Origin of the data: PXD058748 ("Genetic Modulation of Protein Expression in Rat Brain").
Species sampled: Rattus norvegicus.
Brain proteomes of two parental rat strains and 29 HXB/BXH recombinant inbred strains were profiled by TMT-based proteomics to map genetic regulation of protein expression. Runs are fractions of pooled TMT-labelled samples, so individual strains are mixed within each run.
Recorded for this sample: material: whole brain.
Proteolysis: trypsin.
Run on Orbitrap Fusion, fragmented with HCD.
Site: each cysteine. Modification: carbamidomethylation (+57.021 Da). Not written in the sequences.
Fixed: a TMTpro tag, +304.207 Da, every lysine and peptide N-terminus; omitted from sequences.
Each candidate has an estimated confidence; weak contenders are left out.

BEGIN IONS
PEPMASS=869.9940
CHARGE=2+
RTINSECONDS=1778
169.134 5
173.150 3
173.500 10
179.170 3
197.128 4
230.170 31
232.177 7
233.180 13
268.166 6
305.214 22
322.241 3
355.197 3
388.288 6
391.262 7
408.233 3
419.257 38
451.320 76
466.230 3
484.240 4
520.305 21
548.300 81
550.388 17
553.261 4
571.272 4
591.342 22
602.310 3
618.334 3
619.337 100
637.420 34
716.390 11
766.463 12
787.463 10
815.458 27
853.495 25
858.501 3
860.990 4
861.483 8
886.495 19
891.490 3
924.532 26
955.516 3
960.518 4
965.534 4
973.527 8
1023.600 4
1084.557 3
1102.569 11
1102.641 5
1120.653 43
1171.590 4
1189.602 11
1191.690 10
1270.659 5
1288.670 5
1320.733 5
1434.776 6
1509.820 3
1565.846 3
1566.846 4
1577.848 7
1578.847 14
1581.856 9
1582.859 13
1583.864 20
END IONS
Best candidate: NEAPVASESVK
Posterior probability: 0.99
Other contenders: none
Mods: only the fixed ones; Formula: C63[13C]14H129N15[15N]4O25; Precursor error: -1.4 ppm; Backbone bonds with an ion: 10 of 10; Source protein: Microtubule-associated protein 6 (Map6, Q63560); Species: Rattus norvegicus; Precursor neutral mass: 1737.973 Da; Order not fixed by the main ion series: none
Ions assigned:
y1 451.32
y2 550.39
y3 637.42
y4 766.46
y5 853.50
y6 924.53
y7 1023.60
y8 1120.65
y9 1191.69
y10 1320.73
b1 419.26
b2 548.30
b3 619.34
b4 716.39
b5 815.46
b6 886.50
b7 973.53
b8 1102.57
b9 1189.60
b10 1288.67
y8-H2O 1102.64
b3-NH3 602.31
b7-H2O 955.52
b8-H2O 1084.56
b9-H2O 1171.59
b10-H2O 1270.66
a1 391.26
a2 520.31
a3 591.34
a5 787.46
a6 858.50
precursor-H2O(2+) 860.99
precursor-NH3(2+) 861.48
internal-PV-CO 169.13
internal-PV 197.13
internal-APV 268.17
internal-PVAS 355.20
internal-PVASE 484.24
internal-PVASES 571.27
tag ion 305.21